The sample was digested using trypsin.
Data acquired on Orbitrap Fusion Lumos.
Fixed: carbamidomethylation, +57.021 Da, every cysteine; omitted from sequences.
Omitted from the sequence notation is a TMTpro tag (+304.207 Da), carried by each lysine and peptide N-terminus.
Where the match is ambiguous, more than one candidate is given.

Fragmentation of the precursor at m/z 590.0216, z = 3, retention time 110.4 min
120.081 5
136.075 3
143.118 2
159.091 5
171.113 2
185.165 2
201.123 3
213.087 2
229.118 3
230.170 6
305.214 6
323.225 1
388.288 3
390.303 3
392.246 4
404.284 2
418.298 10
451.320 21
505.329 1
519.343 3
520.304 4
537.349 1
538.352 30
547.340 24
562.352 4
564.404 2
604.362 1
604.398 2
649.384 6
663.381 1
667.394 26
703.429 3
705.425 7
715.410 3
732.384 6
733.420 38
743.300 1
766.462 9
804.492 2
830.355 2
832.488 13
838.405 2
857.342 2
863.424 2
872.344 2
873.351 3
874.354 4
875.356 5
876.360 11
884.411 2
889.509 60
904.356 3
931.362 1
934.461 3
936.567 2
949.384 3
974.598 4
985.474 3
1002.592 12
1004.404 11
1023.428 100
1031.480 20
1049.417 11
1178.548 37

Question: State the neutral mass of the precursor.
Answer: Evaluating 3 × (m/z − 1.00728) gives 1767.043 Da.

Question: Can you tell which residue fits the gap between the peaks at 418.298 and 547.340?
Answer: Subtraction gives 129.042, which matches the residue mass of glutamate (E) (129.043).

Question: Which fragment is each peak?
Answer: y1 (451.32) | y2 (538.35) | y3 (667.39) | y4 (766.46) | y6 (936.57) | b1 (418.30) | b2 (547.34) | b3 (733.42) | b4 (832.49) | b5 (889.51) | b6 (1002.59) | y3-H2O (649.38) | b3-H2O (715.41) | a1 (390.30) | a2 (519.34) | a3 (705.43) | a4 (804.49) | a6 (974.60) | GL-CO internal (143.12) | GL internal (171.11) | VE-CO internal (201.12) | VE internal (229.12) | W immonium (159.09) | intact tag (305.21)

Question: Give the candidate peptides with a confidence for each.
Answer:
  LEWVGLVESK [99%]

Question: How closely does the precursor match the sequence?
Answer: That is an error of +0.1 ppm, since the calculated m/z is 590.0215.

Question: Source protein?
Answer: Poly(A) polymerase alpha (Papola, Q61183), residues 388 to 397 (shared; other genes: 2).